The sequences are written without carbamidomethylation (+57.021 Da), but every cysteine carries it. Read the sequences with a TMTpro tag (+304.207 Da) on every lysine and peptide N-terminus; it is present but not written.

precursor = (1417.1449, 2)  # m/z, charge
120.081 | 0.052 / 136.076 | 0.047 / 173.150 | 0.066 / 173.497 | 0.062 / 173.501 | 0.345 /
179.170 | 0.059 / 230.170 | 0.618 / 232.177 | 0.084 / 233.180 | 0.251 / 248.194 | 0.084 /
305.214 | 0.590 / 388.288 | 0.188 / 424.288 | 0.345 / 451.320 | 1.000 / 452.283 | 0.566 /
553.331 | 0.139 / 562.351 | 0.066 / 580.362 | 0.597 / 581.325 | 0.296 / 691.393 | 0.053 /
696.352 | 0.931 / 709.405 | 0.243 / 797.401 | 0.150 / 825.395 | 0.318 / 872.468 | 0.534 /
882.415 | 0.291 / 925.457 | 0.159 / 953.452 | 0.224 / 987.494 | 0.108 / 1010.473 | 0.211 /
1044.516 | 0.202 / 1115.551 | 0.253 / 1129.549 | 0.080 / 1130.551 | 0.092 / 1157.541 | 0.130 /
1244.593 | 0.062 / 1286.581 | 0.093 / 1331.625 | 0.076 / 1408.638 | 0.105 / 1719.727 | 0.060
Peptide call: FEDEGAGFEESSEAGDYEEK
Match confidence: high, 99%
Mods: only the fixed ones | Formula: C110[13C]14H179N23[15N]4O48 | Calculated monoisotopic mass: 2832.2747 Da | Share of listed intensity explained: 82% | Bond coverage: 18 of 19 | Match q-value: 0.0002 | Protein match: Microtubule-associated protein 1B (Map1b, P15205) | Location: 919-938 | Species: Rattus norvegicus | Neutral mass: 2832.275 Da | Residues whose order the peaks leave open: E10-S11
Fragment assignments: 120.081: imm. F, 136.076: imm. Y, 305.214: intact tag, 424.288: a1, 451.320: y1, 452.283: b1, 553.331: a2, 562.351: y2-H2O, 580.362: y2, 581.325: b2, 691.393: y3-H2O, 696.352: b3, 709.405: y3, 797.401: a4, 825.395: b4, 872.468: y4, 882.415: b5, 925.457: a6, 953.452: b6, 987.494: y5, 1010.473: b7, 1044.516: y6, 1115.551: y7, 1129.549: a8, 1130.551: a8 iso1, 1157.541: b8, 1244.593: y8, 1286.581: b9, 1331.625: y9, 1408.638: parent-NH3(2+)

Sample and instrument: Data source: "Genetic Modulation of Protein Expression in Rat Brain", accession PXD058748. Species of origin: Rattus norvegicus. Protease used: trypsin. Acquisition details: instrument Orbitrap Fusion, fragmentation HCD.